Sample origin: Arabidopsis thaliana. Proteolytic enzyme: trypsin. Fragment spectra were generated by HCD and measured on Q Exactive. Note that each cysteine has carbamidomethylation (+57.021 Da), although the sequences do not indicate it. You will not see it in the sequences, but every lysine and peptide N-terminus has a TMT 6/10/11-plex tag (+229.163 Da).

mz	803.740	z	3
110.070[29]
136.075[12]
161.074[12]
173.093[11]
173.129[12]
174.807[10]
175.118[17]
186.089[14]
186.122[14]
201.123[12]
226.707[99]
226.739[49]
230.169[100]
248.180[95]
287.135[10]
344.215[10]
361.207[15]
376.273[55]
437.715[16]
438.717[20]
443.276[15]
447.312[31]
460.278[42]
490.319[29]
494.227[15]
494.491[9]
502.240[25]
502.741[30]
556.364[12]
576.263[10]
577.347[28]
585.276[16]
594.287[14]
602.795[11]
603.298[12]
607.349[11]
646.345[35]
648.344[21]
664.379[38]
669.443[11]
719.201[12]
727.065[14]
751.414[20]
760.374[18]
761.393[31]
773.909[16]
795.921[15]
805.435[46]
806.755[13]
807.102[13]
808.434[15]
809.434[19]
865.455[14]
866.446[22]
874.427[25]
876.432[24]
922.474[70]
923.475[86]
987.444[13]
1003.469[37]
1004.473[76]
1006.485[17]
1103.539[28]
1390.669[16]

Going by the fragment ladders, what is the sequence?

Precursor at m/z 803.740 and 3+, hence neutral mass 2408.198 Da.

The y ladder begins at 19.018 (water plus a proton) and is read from the C-terminus:
y1 376.273: +357.255 = K(+229.16)
y2 490.319: +114.046 = N
y3 577.347: +87.028 = S
y4 664.379: +87.032 = S
y5 751.414: +87.035 = S
y6 808.434: +57.020 = G
y7 865.455: +57.021 = G
y8 922.474: +57.019 = G
The whole peptide (MH+) lies 1486.73 above the last y ion, matching an unassigned stretch

b ladder (N-terminus first), start = proton (1.007):
b1 361.207: +360.200 = M with the terminal +229.16
b2 460.278: +99.071 = V
b? 646.345: +186.067 = a gap that may be W, or A + D, or E + G (this step gives no order)
b? 760.374: +114.029 = N
b? 874.427: +114.053 = N
b? 1003.469: +129.042 = E

Across the two ladders, b 1003.469 to the complement of y 922.474: 484.27 = an unassigned stretch

What the steps support is MV[186.067]NNE[484.27]GGGSSSNK; they leave the rest open.

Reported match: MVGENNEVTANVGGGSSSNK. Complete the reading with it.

Gap 186.067 -> GE (186.064)
Gap 484.27 -> VTANV (484.265)
Total: 2408.201 Da calculated, 2408.198 Da from the precursor.

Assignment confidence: 99%
Annotated peaks: 230.169: cleaved tag, 287.135: TAN internal, 361.207: b1, 376.273: y1, 460.278: b2, 490.319: y2, 577.347: y3, 646.345: b4, 664.379: y4, 751.414: y5, 760.374: b5, 808.434: y6, 865.455: y7, 874.427: b6, 922.474: y8, 1003.469: b7